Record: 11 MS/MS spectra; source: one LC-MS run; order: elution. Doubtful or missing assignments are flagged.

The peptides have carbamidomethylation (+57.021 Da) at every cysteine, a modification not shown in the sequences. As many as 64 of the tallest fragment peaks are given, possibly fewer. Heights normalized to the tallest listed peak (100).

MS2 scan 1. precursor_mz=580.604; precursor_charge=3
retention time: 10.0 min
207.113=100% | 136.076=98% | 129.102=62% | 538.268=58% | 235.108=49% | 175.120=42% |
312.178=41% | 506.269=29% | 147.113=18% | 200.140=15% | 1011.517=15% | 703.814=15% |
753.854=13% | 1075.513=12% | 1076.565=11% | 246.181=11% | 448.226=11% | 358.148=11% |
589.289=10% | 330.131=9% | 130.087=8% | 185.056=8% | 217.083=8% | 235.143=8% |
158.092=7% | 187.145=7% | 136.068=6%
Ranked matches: {"AYVDDTPAEQM[+15.9949]KAER": "80%", "another sequence or form": "20%"}
Marked peaks: 136.076 imm. Y, 158.092 y1-NH3, 175.120 y1, 200.140 int. KA, 207.113 a2, 217.083 int. DT, 235.108 b2, 330.131 int. VDD, 506.269 y9-CH4SO^2, 538.268 y9^2, 703.814 y12^2, 1011.517 y9-CH4SO, 1075.513 y9

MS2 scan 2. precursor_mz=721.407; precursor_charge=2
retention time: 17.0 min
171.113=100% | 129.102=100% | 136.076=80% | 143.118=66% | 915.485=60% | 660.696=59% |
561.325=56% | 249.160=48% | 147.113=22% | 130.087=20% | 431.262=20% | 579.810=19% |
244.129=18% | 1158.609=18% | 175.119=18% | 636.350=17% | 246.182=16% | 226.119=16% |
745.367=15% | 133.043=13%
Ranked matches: {"AVLDKAVQADGQVK": "90%"}
Marked peaks: 129.102 y1-H2O, 130.087 y1-NH3, 143.118 a2, 147.113 y1, 171.113 b2, 244.129 int. DK, 246.182 y2, 431.262 y4, 579.810 y11^2, 636.350 y12^2, 915.485 y9, 1158.609 y11

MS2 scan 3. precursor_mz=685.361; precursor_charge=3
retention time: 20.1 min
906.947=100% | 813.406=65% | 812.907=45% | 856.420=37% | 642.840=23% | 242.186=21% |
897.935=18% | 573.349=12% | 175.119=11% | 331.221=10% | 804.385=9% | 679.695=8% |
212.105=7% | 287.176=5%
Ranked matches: {"LKTSPNEGLSGNPADLERR": "90%"}
Marked peaks: 175.119 y1, 212.105 int. PN, 242.186 b2, 287.176 y4^2, 331.221 y2, 573.349 y4, 642.840 y12^2, 804.385 y15-NH3^2, 812.907 y15^2, 813.406 y15^2 isotope, 856.420 y16^2, 897.935 y17-H2O^2, 906.947 y17^2

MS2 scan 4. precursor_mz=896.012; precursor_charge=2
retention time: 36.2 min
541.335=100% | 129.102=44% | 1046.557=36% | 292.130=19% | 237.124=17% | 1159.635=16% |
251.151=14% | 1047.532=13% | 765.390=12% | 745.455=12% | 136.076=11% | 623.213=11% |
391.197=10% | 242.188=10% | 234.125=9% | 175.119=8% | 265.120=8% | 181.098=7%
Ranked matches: {"LKYQVIGGEVYPPTVK": "90%"}
Marked peaks: 129.102 y1-H2O, 136.076 imm. Y, 242.188 b2, 292.130 int. YQ, 391.197 int. YQV, 541.335 y5, 745.455 b6, 1046.557 y10, 1159.635 y11

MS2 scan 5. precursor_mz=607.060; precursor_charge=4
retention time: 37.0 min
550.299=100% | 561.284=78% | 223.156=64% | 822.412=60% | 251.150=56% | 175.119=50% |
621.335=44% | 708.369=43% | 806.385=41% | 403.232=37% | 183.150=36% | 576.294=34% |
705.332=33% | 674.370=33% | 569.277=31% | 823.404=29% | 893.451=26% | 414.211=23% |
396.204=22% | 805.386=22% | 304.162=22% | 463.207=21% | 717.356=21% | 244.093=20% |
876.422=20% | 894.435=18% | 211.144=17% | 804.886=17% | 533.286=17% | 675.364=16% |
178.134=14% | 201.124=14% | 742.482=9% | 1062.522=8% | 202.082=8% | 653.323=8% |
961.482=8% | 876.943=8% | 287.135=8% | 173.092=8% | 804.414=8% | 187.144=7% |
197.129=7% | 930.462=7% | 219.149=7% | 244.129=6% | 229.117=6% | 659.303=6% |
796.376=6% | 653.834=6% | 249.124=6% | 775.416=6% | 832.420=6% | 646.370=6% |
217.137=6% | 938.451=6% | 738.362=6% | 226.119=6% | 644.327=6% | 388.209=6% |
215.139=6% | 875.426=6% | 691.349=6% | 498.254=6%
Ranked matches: {"HIYFITGETKDQVANSAFVER": "99%"}
Marked peaks: 175.119 y1, 187.144 int. IT-CO, 197.129 int. IT-H2O, 201.124 int. VE-CO, 202.082 int. NS, 215.139 int. IT, 223.156 a2, 229.117 int. VE, 244.093 int. DQ, 244.129 int. KD, 251.150 b2, 287.135 y2-NH3, 304.162 y2, 388.209 b6^2, 396.204 b3-H2O, 403.232 y3, 414.211 b3, 533.286 a4, 550.299 y4, 561.284 b4, 621.335 y5, 644.327 b11-H2O^2, 646.370 a5, 653.323 b11^2, 674.370 b5, 691.349 y6-NH3, 708.369 y6, 717.356 b12^2, 775.416 b6, 804.414 y7-H2O, 805.386 y7-NH3, 822.412 y7, 832.420 b7, 875.426 y8-H2O, 876.422 y16^2, 893.451 y8, 894.435 b16-NH3^2, 938.451 b17^2, 961.482 b8, 1062.522 b9

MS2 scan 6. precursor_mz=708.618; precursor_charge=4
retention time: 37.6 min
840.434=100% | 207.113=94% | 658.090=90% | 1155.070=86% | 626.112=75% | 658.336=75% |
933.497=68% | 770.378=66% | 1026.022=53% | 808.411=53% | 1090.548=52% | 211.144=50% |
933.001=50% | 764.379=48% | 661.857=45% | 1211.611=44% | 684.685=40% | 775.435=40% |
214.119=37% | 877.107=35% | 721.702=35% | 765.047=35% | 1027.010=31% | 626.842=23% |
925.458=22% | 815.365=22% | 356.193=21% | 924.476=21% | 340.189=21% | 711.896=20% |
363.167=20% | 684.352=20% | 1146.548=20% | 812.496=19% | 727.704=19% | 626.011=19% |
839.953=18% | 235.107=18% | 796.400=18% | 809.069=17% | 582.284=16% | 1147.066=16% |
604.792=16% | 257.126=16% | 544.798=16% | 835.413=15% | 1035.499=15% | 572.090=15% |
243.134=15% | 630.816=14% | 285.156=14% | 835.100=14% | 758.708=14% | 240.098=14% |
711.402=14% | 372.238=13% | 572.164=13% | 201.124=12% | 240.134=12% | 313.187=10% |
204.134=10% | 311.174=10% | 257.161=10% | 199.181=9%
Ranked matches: {"ALQPLEEGEGEEKVAHQAGDRWLIR": "90%"}
Marked peaks: 257.126 int. QAG, 313.187 b3, 340.189 int. PLE, 372.238 y5^2, 661.857 y11^2, 684.352 y18^3, 684.685 y18^3 isotope, 711.402 y12^2, 764.379 b7-NH3, 770.378 y20^3, 775.435 y13^2, 839.953 y14^2, 840.434 y22^3, 924.476 y16-NH3^2, 933.001 y16^2, 933.497 y16^2 isotope, 1026.022 y18^2, 1090.548 y19^2, 1146.548 y20-NH3^2, 1155.070 y20^2, 1211.611 y21^2

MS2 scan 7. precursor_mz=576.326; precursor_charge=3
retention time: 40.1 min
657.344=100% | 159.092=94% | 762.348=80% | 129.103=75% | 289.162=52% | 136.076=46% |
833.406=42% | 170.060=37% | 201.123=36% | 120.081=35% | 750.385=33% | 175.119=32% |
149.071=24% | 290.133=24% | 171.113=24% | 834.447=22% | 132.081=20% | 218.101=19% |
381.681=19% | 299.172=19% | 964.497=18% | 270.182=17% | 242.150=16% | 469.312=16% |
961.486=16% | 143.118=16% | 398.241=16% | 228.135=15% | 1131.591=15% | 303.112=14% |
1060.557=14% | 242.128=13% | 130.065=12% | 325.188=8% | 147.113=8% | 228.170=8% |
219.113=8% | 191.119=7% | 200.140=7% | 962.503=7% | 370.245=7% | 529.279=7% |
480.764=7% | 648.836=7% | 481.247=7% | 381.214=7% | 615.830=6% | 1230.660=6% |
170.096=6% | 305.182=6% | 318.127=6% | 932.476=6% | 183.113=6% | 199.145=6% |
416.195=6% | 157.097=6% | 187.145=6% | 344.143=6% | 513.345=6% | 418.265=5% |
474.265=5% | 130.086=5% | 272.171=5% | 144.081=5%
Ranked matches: {"VGLQVVAVKAPGFGDNR": "99%"}
Marked peaks: 120.081 imm. F, 129.103 a2, 157.097 b2, 175.119 y1, 270.182 b3, 289.162 y2, 299.172 int. GLQ, 370.245 a4, 381.214 b4-NH3, 381.681 y7^2, 398.241 b4, 481.247 y9^2, 615.830 y12^2, 762.348 y7, 961.486 y9, 1060.557 y10, 1131.591 y11, 1230.660 y12

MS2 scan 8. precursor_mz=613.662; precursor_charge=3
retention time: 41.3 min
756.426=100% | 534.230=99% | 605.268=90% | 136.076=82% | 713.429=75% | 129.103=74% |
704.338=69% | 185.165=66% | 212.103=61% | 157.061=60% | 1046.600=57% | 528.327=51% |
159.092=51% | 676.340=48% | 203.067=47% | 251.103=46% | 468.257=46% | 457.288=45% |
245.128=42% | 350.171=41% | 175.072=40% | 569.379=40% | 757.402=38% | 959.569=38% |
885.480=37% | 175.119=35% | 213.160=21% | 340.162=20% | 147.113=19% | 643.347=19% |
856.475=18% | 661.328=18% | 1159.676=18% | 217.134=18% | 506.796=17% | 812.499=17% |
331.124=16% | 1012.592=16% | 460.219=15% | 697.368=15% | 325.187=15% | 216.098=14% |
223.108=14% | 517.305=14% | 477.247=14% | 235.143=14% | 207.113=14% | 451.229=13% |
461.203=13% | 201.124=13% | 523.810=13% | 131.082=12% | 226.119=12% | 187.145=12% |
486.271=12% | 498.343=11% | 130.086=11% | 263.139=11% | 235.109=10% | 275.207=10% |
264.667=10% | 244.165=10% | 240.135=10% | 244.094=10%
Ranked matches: {"SDQSYVISFVVPNQKK": "99%"}
Marked peaks: 129.103 y1-H2O, 130.086 y1-NH3, 136.076 imm. Y, 147.113 y1, 175.072 a2, 203.067 b2, 275.207 y2, 331.124 b3, 340.162 int. PNQ, 350.171 int. SYV, 468.257 int. PNQK, 517.305 y4, 523.810 y9^2, 713.429 y6, 812.499 y7, 959.569 y8, 1046.600 y9, 1159.676 y10

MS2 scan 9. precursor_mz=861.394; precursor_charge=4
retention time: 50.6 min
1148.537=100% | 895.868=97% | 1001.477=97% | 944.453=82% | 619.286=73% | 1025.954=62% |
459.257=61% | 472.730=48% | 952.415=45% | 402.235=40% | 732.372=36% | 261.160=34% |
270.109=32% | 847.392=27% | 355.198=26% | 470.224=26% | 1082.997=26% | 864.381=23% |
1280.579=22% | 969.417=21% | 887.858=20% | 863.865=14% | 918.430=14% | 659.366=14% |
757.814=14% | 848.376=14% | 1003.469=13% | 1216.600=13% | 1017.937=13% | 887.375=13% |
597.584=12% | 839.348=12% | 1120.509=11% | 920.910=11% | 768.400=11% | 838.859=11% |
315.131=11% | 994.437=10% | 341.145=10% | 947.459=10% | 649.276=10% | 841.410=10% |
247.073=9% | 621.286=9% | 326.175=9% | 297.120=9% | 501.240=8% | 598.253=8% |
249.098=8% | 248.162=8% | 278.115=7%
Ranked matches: {"LFPSGLDQKDM[+15.9949]HGDSEYNIMFGPDICGPGTK": "50%", "LFPSGLDQKDMHGDSEYNIM[+15.9949]FGPDICGPGTK": "35%"}
Too few site-determining ions to place the modification firmly.
Marked peaks, assuming the first: 248.162 y2, 261.160 b2, 270.109 int. GPD, 278.115 int. YN, 355.198 int. PSGL, 402.235 y4, 459.257 y5, 470.224 int. PSGLD, 472.730 y9^2, 501.240 y10^2, 619.286 y6, 732.372 y7, 841.410 b8-NH3, 847.392 y8, 944.453 y9, 1001.477 y10, 1025.954 b18^2, 1148.537 y11

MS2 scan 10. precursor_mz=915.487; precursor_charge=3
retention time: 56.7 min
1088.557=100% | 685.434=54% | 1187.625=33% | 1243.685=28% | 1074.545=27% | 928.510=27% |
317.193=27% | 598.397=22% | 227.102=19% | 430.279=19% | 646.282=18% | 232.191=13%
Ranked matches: {"KLAALTPGFTGADISNVCNEAALIAAR": "90%"}
Marked peaks: 317.193 y3, 430.279 y4, 598.397 b6, 685.434 y7, 928.510 y9, 1088.557 y10, 1187.625 y11, 1243.685 b13

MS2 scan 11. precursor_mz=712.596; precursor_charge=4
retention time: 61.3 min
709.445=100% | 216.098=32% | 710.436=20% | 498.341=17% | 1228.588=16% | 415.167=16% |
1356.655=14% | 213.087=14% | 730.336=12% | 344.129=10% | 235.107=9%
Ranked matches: {"SQPDMAIMAVNSFVKDCEDPNPLIR": "60%", "another sequence or form": "40%"}
Marked peaks: 213.087 int. PD, 216.098 b2, 235.107 int. SF, 344.129 int. PDM, 415.167 int. PDMA, 498.341 y4, 709.445 y6, 1356.655 y11

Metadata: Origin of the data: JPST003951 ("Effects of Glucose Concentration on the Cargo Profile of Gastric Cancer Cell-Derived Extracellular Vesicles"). Sample: Mus musculus. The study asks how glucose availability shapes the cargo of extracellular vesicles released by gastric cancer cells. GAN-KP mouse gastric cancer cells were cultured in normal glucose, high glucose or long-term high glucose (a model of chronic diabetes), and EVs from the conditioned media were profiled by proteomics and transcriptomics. Sample details: strain: GAN-KP gastric cancer cells; material: extracellular vesicles from conditioned medium. Protease for the digest: trypsin. Acquisition was done on Q Exactive.